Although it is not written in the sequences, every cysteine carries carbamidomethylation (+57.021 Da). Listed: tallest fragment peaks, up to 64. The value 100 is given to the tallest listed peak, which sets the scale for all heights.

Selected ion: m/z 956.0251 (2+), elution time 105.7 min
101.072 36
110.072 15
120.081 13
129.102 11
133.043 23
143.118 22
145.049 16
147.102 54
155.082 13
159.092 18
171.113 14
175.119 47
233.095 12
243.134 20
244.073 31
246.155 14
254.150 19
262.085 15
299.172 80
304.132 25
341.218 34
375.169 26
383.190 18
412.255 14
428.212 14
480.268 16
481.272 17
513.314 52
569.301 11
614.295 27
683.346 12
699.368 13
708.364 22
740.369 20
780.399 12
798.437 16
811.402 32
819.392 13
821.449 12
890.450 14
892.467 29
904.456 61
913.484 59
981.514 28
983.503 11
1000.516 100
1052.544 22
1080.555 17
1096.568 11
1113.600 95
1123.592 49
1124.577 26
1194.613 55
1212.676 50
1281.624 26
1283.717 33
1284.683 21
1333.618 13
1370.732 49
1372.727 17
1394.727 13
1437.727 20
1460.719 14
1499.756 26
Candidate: LGQLESAVLSGNQTPVAAR
ID confidence: 0.99
Other possibilities: none
Mass error: +7.1 ppm | Bond coverage: 12 of 18 | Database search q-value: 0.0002 | Taxon: Chlamydomonas reinhardtii | Neutral mass: 1910.036 Da | Residues the ladder does not order: L1-G2, G11-T14, P15-A17
Annotation: Q immonium = 101.072 | a2 = 143.118 | b2 = 171.113 | y1 = 175.119 | int. LE = 243.134 | y2 = 246.155 | b3 = 299.172 | b4 = 412.255 | int. GQLE = 428.212 | y5 = 513.314 | b7 = 699.368 | b8 = 798.437 | y9 = 913.484 | b10-NH3 = 981.514 | y10-NH3 = 983.503 | y10 = 1000.516 | y11-NH3 = 1096.568 | y11 = 1113.600 | y12 = 1212.676 | y13 = 1283.717 | y14 = 1370.732 | y15 = 1499.756

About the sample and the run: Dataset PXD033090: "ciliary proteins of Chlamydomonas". Taxon: Chlamydomonas reinhardtii. Enzyme: trypsin. The peptide ions were fragmented by HCD; the mass spectrometer was Q Exactive HF.